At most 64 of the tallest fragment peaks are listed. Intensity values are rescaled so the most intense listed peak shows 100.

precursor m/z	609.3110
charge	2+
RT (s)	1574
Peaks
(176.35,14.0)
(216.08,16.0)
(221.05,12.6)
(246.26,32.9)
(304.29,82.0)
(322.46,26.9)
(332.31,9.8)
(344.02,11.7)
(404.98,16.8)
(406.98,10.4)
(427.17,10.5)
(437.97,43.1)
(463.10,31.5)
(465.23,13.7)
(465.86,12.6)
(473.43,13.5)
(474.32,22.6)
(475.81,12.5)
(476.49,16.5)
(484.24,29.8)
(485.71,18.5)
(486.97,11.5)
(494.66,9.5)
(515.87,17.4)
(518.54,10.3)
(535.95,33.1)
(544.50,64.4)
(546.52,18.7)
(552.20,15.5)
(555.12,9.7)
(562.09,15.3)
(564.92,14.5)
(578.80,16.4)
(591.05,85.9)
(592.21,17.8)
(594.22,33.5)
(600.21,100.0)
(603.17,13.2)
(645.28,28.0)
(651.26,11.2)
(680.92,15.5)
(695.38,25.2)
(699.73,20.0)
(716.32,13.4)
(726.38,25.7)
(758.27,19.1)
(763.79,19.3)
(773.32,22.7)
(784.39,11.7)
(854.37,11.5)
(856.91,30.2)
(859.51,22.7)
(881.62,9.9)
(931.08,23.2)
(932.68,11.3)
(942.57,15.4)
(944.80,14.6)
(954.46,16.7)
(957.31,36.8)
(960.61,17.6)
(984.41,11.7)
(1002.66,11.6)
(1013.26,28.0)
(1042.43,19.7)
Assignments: 216.08 b2, 246.26 y2, 484.24 b5-H2O, 600.21 prec-H2O++, 603.17 y5, 716.32 y6, 954.46 b9-H2O, 1002.66 y9
Peptide matches: {"NTASQILEDAR": "very strong"}
PTMs: none | Calculated mass: 1216.6048 Da | Error: +2.2 ppm | Cleavages seen: 4 of 10 | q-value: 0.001 | Protein's organism: Trichococcus patagoniensis | Measured neutral mass: 1216.607 Da | Residues whose order the peaks leave open: N1-T2, A3-Q5, L7-D9, A10-R11

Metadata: Origin (species): Trichococcus patagoniensis. Enzymatic digestion was performed using trypsin. Fragment spectra were generated by CID and measured on LTQ Orbitrap. Fragment tolerance: 0.5 m/z.